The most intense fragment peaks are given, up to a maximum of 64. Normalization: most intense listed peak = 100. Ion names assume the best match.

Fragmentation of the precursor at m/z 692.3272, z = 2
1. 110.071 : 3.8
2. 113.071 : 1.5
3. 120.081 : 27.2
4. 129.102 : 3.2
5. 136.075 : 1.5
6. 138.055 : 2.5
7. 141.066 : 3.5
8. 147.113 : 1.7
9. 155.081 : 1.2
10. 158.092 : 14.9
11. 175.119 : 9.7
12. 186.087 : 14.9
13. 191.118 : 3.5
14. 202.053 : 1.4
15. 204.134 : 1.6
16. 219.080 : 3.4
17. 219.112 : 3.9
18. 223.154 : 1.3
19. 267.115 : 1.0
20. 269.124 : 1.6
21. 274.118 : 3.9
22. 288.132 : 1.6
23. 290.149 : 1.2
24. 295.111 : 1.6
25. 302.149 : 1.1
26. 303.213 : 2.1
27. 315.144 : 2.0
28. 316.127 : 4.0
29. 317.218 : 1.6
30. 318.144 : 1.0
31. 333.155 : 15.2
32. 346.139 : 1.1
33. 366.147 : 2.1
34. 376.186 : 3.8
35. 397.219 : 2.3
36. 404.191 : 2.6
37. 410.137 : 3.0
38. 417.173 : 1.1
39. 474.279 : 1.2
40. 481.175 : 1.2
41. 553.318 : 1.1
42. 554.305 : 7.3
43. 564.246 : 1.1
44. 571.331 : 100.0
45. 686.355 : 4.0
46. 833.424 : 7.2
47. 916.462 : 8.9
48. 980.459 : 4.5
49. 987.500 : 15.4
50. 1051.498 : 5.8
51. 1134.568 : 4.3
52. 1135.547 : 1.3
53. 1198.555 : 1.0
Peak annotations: y(5) = 571.331; Imm-F = 120.081; y(9)-CH4SO = 987.500; b(3) = 333.155; a(2) = 158.092; b(2) = 186.087; y(1) = 175.119; y(8)-CH4SO = 916.462; y(5)-NH3 = 554.305; y(7) = 833.424; y(9) = 1051.498; y(8) = 980.459; y(10)-CH4SO = 1134.568; y(6) = 686.355; b(3)-NH3 = 316.127; internal AF = 219.112; internal AF-CO = 191.118; internal AM(ox) = 219.080; internal M(ox)FD = 410.137; b(4) = 404.191; internal PGNK = 397.219; y(2) = 303.213; internal FAM(ox) = 366.147; b(3)-H2O = 315.144; internal PGN = 269.124; internal M(ox)F = 295.111; internal AM(ox)FD = 481.175; internal PG = 155.081; internal AFA = 290.149; y(4) = 474.279; internal FDPG = 417.173; internal M(ox)F-CO = 267.115; y(10) = 1198.555
First choice: NAFAM(ox)FDPGNKR
Reliability: 0.99
PTMs: oxidation on M5
Monoisotopic mass: 1382.6401 Da
Error: -0.2 ppm
Matched intensity: 88%
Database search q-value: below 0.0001
Taxon: Schistosoma mansoni
Observed mass: 1382.640 Da
Stretches of unproven order: N1-A2, G9-N10

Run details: Sample organism: Schistosoma mansoni. Recorded for this sample: material: male posterior third (back end); time: adult, 45 days after mouse infection; sex: male. The sample was digested using trypsin.